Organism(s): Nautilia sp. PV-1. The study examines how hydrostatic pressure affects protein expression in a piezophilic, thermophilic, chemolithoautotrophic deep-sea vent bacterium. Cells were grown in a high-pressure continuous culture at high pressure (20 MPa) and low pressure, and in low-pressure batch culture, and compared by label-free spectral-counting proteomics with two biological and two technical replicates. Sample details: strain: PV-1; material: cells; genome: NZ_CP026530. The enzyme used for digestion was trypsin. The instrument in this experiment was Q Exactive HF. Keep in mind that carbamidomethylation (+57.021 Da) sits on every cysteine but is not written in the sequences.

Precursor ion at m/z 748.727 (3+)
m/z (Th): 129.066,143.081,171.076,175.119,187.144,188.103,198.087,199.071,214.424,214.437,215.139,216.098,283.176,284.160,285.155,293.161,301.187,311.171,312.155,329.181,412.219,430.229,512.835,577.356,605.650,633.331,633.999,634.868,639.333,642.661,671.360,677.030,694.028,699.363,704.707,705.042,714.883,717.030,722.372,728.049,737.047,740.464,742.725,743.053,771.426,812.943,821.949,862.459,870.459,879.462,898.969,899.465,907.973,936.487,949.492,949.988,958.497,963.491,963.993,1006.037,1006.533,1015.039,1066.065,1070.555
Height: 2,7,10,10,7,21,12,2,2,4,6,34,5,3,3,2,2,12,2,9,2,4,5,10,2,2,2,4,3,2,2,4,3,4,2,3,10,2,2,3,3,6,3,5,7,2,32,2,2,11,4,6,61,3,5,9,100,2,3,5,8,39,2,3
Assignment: NTLTGDTLCDEKRPIILER (prob. 0.99)
Modifications: only the fixed ones
Matched intensity: 85%
Backbone bonds with an ion: 12 of 18
Precursor neutral mass: 2243.159 Da
Fragment annotation:
- y1, 175.12
- internal TL-CO, 187.14
- a2, 188.10
- b2-H2O, 198.09
- b2-NH3, 199.07
- internal TL, 215.14
- b2, 216.10
- a3, 301.19
- b3-H2O, 311.17
- b3-NH3, 312.16
- b3, 329.18
- b4-H2O, 412.22
- b4, 430.23
- y8^2, 512.84
- y9^2, 577.36
- y10^2, 634.87
- y16^3, 639.33
- y17^3, 677.03
- y11^2, 714.88
- y6, 740.46
- precursor-H2O^3, 742.73
- precursor-NH3^3, 743.05
- y12^2, 771.43
- y13-H2O^2, 812.94
- y13^2, 821.95
- y14-H2O^2, 870.46
- y14^2, 879.46
- y15-H2O^2, 898.97
- y15-NH3^2, 899.47
- y15^2, 907.97
- y16-H2O^2, 949.49
- y16-NH3^2, 949.99
- y16^2, 958.50
- y17-H2O^2, 1006.04
- y17-NH3^2, 1006.53
- y17^2, 1015.04